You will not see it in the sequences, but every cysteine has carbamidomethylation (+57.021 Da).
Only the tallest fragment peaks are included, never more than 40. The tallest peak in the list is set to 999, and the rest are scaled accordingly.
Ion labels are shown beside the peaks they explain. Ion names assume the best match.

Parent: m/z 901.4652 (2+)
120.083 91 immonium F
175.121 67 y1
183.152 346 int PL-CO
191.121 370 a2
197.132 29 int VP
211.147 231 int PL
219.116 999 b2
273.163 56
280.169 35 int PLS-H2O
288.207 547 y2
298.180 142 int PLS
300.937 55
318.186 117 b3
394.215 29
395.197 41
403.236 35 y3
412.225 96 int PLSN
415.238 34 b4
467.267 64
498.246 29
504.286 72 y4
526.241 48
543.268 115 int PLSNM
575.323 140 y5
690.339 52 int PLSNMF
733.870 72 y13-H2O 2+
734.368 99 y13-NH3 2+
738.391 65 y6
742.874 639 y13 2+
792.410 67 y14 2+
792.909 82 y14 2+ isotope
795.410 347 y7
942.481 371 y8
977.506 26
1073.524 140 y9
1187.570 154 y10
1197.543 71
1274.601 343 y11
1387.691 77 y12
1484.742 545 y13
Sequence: AFVPLSNMFGYATDLR
Probability: 0.99
Also possible: none found
PTMs: none | Molecular formula: C83H124N20O23S | Precursor error: +16.1 ppm | Cleavages seen: 14 of 15 | Protein match: Elongation factor G (fusA, A0A1D2JVD7) | Residues: 642-657 | Organism: Brochothrix thermosphacta | Order not fixed by the main ion series: A1-F2

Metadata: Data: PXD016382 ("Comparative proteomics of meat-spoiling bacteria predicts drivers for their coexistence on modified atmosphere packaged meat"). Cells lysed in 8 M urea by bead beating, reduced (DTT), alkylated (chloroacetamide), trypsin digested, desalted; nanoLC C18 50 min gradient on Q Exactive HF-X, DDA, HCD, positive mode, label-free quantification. Sample conditions: material: bacterial cells; medium: meat simulation medium; time: exponential growth phase. Enzyme: trypsin. Peptides were fragmented with HCD and the spectra were recorded on Q Exactive HF-X.